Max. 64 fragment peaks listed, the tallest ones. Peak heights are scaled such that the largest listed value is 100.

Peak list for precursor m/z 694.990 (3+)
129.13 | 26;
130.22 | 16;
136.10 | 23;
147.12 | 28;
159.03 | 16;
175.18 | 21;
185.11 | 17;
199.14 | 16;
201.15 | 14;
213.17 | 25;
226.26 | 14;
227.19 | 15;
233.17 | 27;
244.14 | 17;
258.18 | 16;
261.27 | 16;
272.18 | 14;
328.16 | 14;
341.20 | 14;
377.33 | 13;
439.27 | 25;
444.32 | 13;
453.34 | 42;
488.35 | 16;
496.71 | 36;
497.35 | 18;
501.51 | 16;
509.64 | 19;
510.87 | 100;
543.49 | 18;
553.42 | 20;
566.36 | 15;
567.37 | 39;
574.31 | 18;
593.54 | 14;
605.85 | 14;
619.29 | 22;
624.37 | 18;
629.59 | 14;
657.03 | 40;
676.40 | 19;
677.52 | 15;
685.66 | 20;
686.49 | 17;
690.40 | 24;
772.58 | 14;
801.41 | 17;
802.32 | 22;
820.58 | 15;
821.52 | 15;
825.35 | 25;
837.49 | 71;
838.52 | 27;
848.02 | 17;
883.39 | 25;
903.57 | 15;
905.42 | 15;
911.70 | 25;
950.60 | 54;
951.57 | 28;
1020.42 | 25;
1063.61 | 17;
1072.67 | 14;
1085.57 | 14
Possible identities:
  DPDDHTVCHLLFANQTEK (almost certain)
Modifications: none
Molecular formula: C89H135N25O31S
Calculated mass: 2081.9477 Da
Matched intensity: 44%
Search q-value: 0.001
Source protein: NADH-cytochrome b5 reductase 3 (CYB5R3, P00387)
Neutral mass: 2081.948 Da
Residues the ladder does not order: D4-C8, N14-Q15, T16-E17
Annotation: y1-H2O (129.13), y1 (147.12), a2 (185.11), b2 (213.17), y2-H2O (258.18), b3 (328.16), b6(2+) or b9(3+) (341.20), y3 (377.33), b9(2+) (510.87), b10(2+) (567.37), y5 (619.29), y17(3+) (657.03), y6 (690.40), y7 (837.49), y7 13C (838.52), b8 (883.39), y8 (950.60), y8 13C (951.57), b9 (1020.42), y9 (1063.61)

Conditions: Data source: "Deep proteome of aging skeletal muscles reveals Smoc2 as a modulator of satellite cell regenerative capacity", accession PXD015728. The biological material was derived from Homo sapiens. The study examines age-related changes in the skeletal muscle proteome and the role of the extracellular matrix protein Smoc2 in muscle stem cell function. The peptides result from digestion with trypsin. Instrument | Orbitrap Fusion Lumos. The fragment scans are low resolution (about ±0.5 m/z).